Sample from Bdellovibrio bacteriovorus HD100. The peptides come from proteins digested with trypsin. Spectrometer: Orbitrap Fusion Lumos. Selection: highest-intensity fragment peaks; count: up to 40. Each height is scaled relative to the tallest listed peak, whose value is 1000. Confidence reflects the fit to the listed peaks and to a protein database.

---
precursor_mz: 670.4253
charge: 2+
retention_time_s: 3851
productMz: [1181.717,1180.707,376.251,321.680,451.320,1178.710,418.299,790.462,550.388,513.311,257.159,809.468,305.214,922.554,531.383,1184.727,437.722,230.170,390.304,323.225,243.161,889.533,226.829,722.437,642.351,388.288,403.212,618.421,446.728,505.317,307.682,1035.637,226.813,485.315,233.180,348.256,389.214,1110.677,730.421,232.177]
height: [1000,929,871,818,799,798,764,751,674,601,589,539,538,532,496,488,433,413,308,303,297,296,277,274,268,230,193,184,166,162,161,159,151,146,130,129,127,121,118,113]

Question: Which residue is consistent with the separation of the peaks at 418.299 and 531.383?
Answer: The spacing comes out at 113.084. That corresponds to leucine or isoleucine (L/I), residue mass 113.084.

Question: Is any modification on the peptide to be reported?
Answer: Yes, the peptide bears a TMTpro tag on the N-terminus and a TMTpro tag on K7.

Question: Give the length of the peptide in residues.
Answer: The peptide has 7 residues.

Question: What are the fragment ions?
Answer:
305.214  cleaved tag
390.304  a1
418.299  b1
451.320  y1
531.383  b2
550.388  y2
722.437  y4
790.462  b5
809.468  y5
889.533  b6
922.554  y6

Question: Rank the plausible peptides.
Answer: [TMTpro]-LLSGDVK[TMTpro] [90%]; alternatively [TMTpro]-LISGDVK[TMTpro] [10%]